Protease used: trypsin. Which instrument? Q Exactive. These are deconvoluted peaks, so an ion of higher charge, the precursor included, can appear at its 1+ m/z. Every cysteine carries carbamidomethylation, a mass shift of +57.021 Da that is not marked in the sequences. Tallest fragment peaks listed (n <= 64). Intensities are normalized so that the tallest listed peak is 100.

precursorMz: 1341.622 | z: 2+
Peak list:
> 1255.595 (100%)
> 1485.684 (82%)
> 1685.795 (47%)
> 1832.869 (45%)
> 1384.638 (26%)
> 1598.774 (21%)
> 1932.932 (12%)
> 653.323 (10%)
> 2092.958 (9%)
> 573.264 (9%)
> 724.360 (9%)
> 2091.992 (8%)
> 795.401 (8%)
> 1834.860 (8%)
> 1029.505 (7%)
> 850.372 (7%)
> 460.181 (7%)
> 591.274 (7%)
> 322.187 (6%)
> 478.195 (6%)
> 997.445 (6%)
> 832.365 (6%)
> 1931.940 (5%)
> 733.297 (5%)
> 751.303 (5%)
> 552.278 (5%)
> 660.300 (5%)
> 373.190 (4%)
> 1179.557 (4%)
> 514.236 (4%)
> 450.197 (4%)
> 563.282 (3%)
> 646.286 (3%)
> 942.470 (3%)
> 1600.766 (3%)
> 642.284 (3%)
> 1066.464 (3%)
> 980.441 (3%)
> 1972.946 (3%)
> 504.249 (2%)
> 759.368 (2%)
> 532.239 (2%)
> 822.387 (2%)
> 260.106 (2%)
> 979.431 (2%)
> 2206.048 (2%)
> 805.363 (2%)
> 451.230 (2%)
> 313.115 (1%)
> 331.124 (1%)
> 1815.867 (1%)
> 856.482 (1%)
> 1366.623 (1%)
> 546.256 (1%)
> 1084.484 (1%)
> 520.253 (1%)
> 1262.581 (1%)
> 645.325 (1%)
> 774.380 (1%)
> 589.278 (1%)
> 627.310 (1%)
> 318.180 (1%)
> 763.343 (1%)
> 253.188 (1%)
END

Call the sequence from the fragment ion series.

A neutral mass of 2681.229 Da follows from the precursor at m/z 1341.622 with charge 2+.

y series read C-terminus first; origin at water plus a proton (19.018):
y2 322.187: +303.169 = tentatively F + R, order unknown
y3 451.230: +129.043 = E
y4 552.278: +101.048 = T
y5 653.323: +101.045 = T
y6 724.360: +71.037 = A
y7 795.401: +71.041 = A
y8 942.470: +147.069 = F
y9 1029.505: +87.035 = S
y11 1255.595: +226.090 = tentatively E + P, order unknown
y12 1384.638: +129.043 = E
y13 1485.684: +101.046 = T
y14 1598.774: +113.090 = L/I
y15 1685.795: +87.021 = S
y16 1832.869: +147.074 = F
y17 1931.940: +99.071 = V
Difference between MH+ and the last y ion: 750.30 = residues not identified by this step

Start at 1.007 (a proton) and follow the b series from the N-terminus:
b? 331.124: +330.117 = residues not identified by this step
b? 478.195: +147.071 = F
b? 591.274: +113.079 = L/I
b? 751.303: +160.029 = C(+57.02)
b? 850.372: +99.069 = V
b? 997.445: +147.073 = F
b? 1084.484: +87.039 = S

Combined: [gap 330.117]FLCVFSLTE[gap 226.090]SFAATTE[gap 303.169]. These steps give only the mass of each gap. Leu and Ile weigh the same, so both are written L.

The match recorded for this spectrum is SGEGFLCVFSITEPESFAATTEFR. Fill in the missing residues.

SGEG weighs 330.118, for the gap of 330.117.
PE weighs 226.095, for the gap of 226.090.
FR weighs 303.170, for the gap of 303.169.
Its calculated mass is 2681.232 Da, and the precursor gives 2681.229.

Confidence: 99%
Matched peaks: int. CV (260.106); b4-18 (313.115); int. GFL (318.180); y2 (322.187); b4 (331.124); int. LCV (373.190); a5 (450.197); y3 (451.230); b5-18 (460.181); b5 (478.195); int. PESFA (532.239); y4 (552.278); a6 (563.282); b6-18 (573.264); b6 (591.274); y5 (653.323); y6 (724.360); b7-18 (733.297); b7 (751.303); y7 (795.401); a8 (822.387); b8-18 (832.365); b8 (850.372); y8 (942.470); b9-18 (979.431); b9 (997.445); y9 (1029.505); b10-18 (1066.464); b10 (1084.484); b11-18 (1179.557); y11 (1255.595); y12-18 (1366.623); y12 (1384.638); y13 (1485.684); y14 (1598.774); y15 (1685.795); y16-17 (1815.867); y16 (1832.869); y17 (1931.940); y17 13C (1932.932); y18 (2091.992)